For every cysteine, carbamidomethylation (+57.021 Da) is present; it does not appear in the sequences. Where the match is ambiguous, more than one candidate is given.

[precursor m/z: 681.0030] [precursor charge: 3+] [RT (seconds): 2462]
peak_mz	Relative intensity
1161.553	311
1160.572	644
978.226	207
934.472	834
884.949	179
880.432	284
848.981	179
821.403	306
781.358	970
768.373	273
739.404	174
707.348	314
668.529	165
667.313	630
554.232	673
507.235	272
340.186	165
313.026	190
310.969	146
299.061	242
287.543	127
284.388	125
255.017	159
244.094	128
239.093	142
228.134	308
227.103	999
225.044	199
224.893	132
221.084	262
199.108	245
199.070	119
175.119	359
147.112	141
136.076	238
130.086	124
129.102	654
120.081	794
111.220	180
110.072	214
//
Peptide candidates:
1) HQSSNLNVPELNSINMSR picked at isotope +1: high
Molecular formula: C83H138N28O30S | Monoisotopic mass: 2038.9854 Da | Protein match: Ran-binding protein 9 (RANBP9, Q96S59) | Residues: 532-549 | Species: Homo sapiens | Order taken from the database: H1-N5, P9-E10, S13-I14, N15-S17
Interpreted peaks:
227.103 internal PE
781.358 b7
934.472 y8
554.232 b5
1160.572 y10
667.313 b6
175.119 y1
707.348 y6
228.134 internal NL
821.403 y7
880.432 b8
507.235 y4
199.108 internal PE-CO
110.072 Imm-H
340.186 internal PEL

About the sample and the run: Sampled organism(s): Homo sapiens. Proteins were digested with trypsin. Fragment ions were generated by HCD.